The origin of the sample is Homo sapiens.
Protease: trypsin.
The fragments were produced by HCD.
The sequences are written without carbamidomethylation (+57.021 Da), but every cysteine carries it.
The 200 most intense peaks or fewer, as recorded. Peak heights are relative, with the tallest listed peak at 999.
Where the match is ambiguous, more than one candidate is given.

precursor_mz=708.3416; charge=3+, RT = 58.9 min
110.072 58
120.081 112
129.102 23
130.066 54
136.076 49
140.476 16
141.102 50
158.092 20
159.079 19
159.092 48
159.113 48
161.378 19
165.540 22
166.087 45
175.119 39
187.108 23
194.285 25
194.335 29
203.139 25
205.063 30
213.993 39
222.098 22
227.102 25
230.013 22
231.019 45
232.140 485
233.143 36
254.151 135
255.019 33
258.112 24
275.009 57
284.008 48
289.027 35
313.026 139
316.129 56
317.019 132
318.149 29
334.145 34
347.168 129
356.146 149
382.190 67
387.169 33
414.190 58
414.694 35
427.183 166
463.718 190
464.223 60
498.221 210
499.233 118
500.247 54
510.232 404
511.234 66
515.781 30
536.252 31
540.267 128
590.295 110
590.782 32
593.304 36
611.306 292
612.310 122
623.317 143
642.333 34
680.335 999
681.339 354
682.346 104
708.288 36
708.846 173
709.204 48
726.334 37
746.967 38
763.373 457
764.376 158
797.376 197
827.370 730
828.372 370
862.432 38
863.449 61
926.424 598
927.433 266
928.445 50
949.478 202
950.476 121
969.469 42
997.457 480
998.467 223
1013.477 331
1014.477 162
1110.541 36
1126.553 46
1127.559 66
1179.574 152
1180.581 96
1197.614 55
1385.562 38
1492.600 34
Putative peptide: APEEAIWEALSVM[+15.9949]GLYDGR - 99%
Modifications: oxidation on M13
Formula: C94H143N23O31S
Monoisotopic mass: 2122.0041 Da
Precursor mass error: -0.5 ppm
Source protein: Melanoma-associated antigen 8 (MAGEA8, P43361)
Protein positions: 219-237
Order not shown by the fragments: A1-E4
Ion assignments: immonium Y 136.076 | a2 141.102 | y1-NH3 158.092 | immonium W 159.092 | internal SV-CO 159.113 | y1 175.119 | internal SV 187.108 | internal M[+15.9949]G 205.063 | internal PE 227.102 | y2 232.140 | y2 13C 233.143 | internal WE 316.129 | internal M[+15.9949]GL 318.149 | internal SVM[+15.9949] 334.145 | y3 347.168 | internal PEE 356.146 | y7-CH4SO^2+ 382.190 | internal WEA 387.169 | y7^2+ 414.190 | y7^2+ 13C 414.694 | b4 427.183 | y8^2+ 463.718 | y8^2+ 13C 464.223 | b5 498.221 | internal EAIW 500.247 | y4 510.232 | y4 13C 511.234 | internal PEEAI 540.267 | y11-H2O^2+ 590.295 | y11-NH3^2+ 590.782 | b6-H2O 593.304 | b6 611.306 | b6 13C 612.310 | y5 623.317 | y6 680.335 | y6 13C 681.339 | y6 13C2 682.346 | y7-CH4SO 763.373 | y7-CH4SO 13C 764.376 | b7 797.376 | y7 827.370 | y7 13C 828.372 | b8 926.424 | b8 13C 927.433 | y9-CH4SO 949.478 | y9-CH4SO 13C 950.476 | y17-NH3^2+ 969.469 | b9 997.457 | b9 13C 998.467 | y9 1013.477 | y9 13C 1014.477 | b10 1110.541 | y10 1126.553 | b11-H2O 1179.574 | b11-H2O 13C 1180.581 | y11 1197.614